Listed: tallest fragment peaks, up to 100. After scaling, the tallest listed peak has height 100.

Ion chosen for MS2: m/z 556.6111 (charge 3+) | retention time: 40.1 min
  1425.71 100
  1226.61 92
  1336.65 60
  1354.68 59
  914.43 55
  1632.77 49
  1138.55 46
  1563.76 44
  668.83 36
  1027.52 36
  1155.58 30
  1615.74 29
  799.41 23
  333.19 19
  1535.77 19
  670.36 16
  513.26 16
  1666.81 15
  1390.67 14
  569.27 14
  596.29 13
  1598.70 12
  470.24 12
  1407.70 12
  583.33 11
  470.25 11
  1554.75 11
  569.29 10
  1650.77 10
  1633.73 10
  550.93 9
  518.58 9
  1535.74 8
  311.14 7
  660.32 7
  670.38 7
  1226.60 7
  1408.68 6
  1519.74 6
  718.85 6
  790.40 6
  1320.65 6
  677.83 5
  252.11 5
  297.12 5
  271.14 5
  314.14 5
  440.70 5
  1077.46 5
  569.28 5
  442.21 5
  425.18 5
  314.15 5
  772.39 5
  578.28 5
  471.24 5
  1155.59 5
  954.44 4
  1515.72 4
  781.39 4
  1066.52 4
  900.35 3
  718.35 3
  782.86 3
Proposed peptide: NQAQAQLDESLHGTR (secure)
Mods: none
Molecular formula: C67H110N24O26
Calculated monoisotopic mass: 1666.8023 Da
Error: +5.5 ppm
Intensity explained: 63%
Bonds covered: 11 of 14
Fragment ions: [(333.19, "y(3)"), (470.25, "y(4)"), (583.33, "y(5)"), (670.36, "y(6)"), (799.41, "y(7)"), (914.43, "y(8)"), (1027.52, "y(9)"), (1155.58, "y(10)"), (1226.61, "y(11)"), (1354.68, "y(12)"), (1425.71, "y(13)"), (314.14, "b(3)"), (442.21, "b(4)"), (781.39, "y(7)-H2O"), (1138.55, "y(10)-NH3"), (569.28, "y(10)-H2O 2+"), (1336.65, "y(12)-H2O"), (668.83, "y(12)-H2O 2+"), (1407.70, "y(13)-H2O"), (1408.68, "y(13)-NH3"), (1535.77, "y(14)-H2O"), (297.12, "b(3)-NH3"), (425.18, "b(4)-NH3"), (550.93, "parent-NH3 3+"), (271.14, "internal AQA")]

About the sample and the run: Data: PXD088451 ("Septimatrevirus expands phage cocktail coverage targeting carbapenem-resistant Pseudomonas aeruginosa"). Protease: trypsin. Mass spectrometer used: timsTOF HT.